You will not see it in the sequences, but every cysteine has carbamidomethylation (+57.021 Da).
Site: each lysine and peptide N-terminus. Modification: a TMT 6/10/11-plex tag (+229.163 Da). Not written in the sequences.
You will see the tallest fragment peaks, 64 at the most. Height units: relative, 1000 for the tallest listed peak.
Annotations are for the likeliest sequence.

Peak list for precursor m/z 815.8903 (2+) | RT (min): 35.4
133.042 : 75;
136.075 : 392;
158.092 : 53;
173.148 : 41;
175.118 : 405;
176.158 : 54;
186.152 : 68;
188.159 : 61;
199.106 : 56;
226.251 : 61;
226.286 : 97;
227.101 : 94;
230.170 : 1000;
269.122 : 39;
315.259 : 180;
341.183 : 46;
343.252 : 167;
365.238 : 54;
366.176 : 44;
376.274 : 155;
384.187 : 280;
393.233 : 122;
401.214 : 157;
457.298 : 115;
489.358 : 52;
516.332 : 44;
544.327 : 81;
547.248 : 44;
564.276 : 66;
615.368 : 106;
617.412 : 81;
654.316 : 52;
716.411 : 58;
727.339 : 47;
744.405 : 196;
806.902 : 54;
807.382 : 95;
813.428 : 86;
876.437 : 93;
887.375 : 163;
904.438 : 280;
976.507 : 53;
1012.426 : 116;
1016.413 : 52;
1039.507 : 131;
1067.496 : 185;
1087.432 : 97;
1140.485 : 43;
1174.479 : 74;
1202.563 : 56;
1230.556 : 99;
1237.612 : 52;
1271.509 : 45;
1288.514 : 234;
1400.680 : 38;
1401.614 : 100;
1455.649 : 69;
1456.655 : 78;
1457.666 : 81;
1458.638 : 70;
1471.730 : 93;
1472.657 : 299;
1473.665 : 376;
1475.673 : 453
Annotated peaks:
133.042 imm C(cam)
136.075 imm Y
158.092 y1-17
175.118 y1
199.106 internal-PE-28
227.101 internal-PE
230.170 cleaved tag
315.259 a1
343.252 b1
384.187 y3-17
401.214 y3
457.298 b2
516.332 a3
544.327 b3
547.248 y4-17
564.276 y4
615.368 b4
716.411 a5
727.339 y5
744.405 b5
807.382 precursor-17^2
876.437 a6
887.375 y6
904.438 b6
1016.413 y7
1039.507 a7
1067.496 b7
1087.432 y8
1174.479 y9
1202.563 a8
1230.556 b8
1271.509 y10-17
1288.514 y10
1456.655 b10
1457.666 b10 13C
Top hit: LNSAECYYPER (prob. 99%)
Mods: only the fixed ones; Molecular formula: C68[13C]4H108N17[15N]O23S; From protein: Kelch-like ECH-associated protein 1 (KEAP1, Q14145); Protein positions: 484-494; Species: Homo sapiens

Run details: Source organism: Homo sapiens. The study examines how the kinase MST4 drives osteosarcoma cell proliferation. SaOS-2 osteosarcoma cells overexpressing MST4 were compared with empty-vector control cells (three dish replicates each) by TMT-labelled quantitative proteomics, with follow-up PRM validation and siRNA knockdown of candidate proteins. Protein digestion was performed with trypsin. The measurements used Orbitrap Fusion as the mass spectrometer and HCD for fragmentation.